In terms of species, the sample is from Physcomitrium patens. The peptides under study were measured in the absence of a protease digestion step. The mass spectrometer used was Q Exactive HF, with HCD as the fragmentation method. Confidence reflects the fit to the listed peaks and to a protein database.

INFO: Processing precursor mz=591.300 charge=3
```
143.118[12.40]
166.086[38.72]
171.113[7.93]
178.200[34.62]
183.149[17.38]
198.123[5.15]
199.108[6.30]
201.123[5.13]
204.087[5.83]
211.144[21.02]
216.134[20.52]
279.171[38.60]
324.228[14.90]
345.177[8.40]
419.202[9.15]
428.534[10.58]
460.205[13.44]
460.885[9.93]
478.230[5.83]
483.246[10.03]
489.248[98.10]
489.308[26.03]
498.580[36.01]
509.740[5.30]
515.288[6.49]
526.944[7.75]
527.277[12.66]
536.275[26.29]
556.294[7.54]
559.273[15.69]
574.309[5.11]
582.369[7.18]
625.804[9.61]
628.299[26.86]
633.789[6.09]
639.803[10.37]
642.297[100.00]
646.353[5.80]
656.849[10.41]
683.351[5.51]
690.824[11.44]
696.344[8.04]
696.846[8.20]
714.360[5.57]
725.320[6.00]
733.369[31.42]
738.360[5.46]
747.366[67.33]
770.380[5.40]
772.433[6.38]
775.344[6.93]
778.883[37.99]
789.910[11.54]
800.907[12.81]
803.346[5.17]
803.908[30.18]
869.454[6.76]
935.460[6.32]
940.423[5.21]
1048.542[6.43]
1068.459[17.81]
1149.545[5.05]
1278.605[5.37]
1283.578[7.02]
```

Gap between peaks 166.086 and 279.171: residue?
Peak-to-peak difference 113.085; matches leucine or isoleucine (L/I), residue mass 113.084.

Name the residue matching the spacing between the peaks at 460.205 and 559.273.
The gap equals 99.068 and corresponds to valine (V), which has a residue mass of 99.068.

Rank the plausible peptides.
SKEDVSEKDQHPLLF [99%]

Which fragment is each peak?
y1+	166.086
PL-CO internal	183.149
b2-H2O+	198.123
b2-NH3+	199.108
PL internal	211.144
b2+	216.134
y2+	279.171
PLL internal	324.228
b3+	345.177
b4+	460.205
y4+	489.308
b9++	509.740
b5+	559.273
b6-H2O+	628.299
b11-NH3++	633.789
b11++	642.297
y11++	656.849
b12++	690.824
y12++	714.360
b13-H2O++	738.360
b13++	747.366
b7+	775.344
y13++	778.883
b14++	803.908
y7+	869.454
b11+	1283.578

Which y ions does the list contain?
y1, y2, y4, y7, y11, y12 and y13.

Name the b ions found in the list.
b2, b3, b4, b5, b7, b9, b11, b12, b13 and b14.